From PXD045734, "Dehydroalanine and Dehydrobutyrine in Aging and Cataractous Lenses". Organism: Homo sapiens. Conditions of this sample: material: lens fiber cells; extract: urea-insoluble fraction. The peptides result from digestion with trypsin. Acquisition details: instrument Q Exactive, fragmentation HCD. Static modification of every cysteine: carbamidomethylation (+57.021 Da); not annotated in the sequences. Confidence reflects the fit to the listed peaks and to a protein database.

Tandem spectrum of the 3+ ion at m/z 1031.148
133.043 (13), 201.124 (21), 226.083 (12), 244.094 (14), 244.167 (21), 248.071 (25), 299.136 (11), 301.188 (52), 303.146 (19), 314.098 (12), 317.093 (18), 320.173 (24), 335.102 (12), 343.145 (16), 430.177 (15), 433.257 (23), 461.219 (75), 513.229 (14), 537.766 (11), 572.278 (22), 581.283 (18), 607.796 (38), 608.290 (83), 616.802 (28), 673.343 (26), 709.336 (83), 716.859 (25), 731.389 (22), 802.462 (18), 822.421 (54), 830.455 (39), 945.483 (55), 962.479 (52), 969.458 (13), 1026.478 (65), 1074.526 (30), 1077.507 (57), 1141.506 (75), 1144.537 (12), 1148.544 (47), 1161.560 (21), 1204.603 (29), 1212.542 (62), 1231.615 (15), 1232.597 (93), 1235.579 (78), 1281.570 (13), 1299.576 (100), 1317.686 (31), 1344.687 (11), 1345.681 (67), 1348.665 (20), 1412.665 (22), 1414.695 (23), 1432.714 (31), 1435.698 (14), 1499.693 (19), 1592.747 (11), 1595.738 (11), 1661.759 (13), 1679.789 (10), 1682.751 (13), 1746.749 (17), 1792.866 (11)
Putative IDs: {"YRLPSNVDQ[Deamidated]SALSCSLSADGM[Oxidation]LTFCGPK": "99%"}
Chemical formula: C130H207N35O46S3; Intensity explained: 95%; Cleavages seen: 24 of 27; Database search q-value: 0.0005; Order taken from the database: Y1-R2, S5-N6, P27-K28
Annotated peaks:
ion	m/z
y12	1299.576
b11	1232.597
y6	709.336
y5	608.290
y12-CH4SO	1235.579
y10	1141.506
y4	461.219
b12	1345.681
y9	1026.478
y11	1212.542
y10-CH4SO	1077.507
b8	945.483
y7	822.421
y3	301.188
y9-CH4SO	962.479
y11-CH4SO	1148.544
b7	830.455
b11-H2O 2+	607.796
a12	1317.686
b13	1432.714
b9	1074.526
a11	1204.603
b11 2+	616.802
b12 2+	673.343
int. SC	248.071
b13 2+	716.859
b2	320.173
b3	433.257
b13-H2O	1414.695
b10-H2O 2+	572.278
b6	731.389
y13	1412.665
y2	244.167
b10	1161.560
int. LS	201.124
y13-CH4SO	1348.665
b2-NH3	303.146
y14	1499.693
a7	802.462
int. SCS-H2O	317.093
b10 2+	581.283
y16	1746.749
y14-CH4SO	1435.698
int. ADG	244.094
int. PSNVD	513.229
imm. C(cam)	133.043
y16-CH4SO	1682.751
b15-H2O	1661.759
y24 2+	1281.570
y8	969.458
b10-NH3	1144.537
int. SCS	335.102
b14	1592.747
int. PSN	299.136
b16	1792.866
b9 2+	537.766
b15	1679.789